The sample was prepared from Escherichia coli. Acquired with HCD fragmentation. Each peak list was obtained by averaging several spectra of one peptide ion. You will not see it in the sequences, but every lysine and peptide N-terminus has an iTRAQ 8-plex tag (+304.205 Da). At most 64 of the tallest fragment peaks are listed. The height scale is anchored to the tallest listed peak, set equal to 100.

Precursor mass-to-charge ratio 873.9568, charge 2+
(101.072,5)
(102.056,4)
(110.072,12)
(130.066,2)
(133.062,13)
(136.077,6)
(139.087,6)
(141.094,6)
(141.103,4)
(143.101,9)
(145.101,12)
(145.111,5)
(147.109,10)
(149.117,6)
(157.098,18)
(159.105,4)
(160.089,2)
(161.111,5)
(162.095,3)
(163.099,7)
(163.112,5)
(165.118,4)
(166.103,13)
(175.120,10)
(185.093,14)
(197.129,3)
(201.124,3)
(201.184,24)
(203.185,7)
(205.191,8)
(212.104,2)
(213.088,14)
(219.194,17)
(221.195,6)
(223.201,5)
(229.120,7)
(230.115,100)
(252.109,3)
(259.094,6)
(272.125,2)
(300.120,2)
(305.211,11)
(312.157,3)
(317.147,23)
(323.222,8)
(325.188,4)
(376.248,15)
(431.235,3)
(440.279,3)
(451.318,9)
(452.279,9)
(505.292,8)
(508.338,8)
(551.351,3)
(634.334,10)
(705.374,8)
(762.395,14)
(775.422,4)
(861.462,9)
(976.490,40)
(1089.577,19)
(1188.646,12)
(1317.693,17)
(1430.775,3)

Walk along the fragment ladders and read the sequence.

Precursor record: m/z 873.9568 | charge 2+ | neutral mass 1745.899 Da.

y series, C-terminal residue first, counted from water plus a proton (19.018):
y1 133.062: +114.044 = N
y2 230.115: +97.053 = P
y3 317.147: +87.032 = S
Between the last y ion and the whole peptide (MH+): 1429.76 = a gap (residues unknown)

b series, read from the N-terminus, beginning at a proton (1.007):
b1 376.248: +375.241 = A with the terminal +304.21
b2 505.292: +129.044 = E
b3 634.334: +129.042 = E
b4 705.374: +71.040 = A
b5 762.395: +57.021 = G
b6 861.462: +99.067 = V
b7 976.490: +115.028 = D
b8 1089.577: +113.087 = L/I
b9 1188.646: +99.069 = V
b10 1317.693: +129.047 = E
b11 1430.775: +113.082 = L/I
From the last b ion to the whole peptide (MH+, less water): 298.12 = a gap (residues unknown)

The matched peptide is AEEAGVDLVEISPN, calculated mass 1745.899 Da. The ladders do not distinguish L from I.

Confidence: 99%
Peak labels:
230.115	y2
976.490	b7
317.147	y3
1089.577	b8
157.098	int(GV)
1317.693	b10
376.248	b1
185.093	int(SP)
213.088	y2-NH3
762.395	b5
133.062	y1
1188.646	b9
305.211	intact tag
634.334	b3
861.462	b6
505.292	b2
705.374	b4
229.120	int(DL)
259.094	int(EE)
102.056	imm. E
201.124	int(IS)
1430.775	b11
300.120	y3-NH3
212.104	y2-H2O
272.125	int(GVD)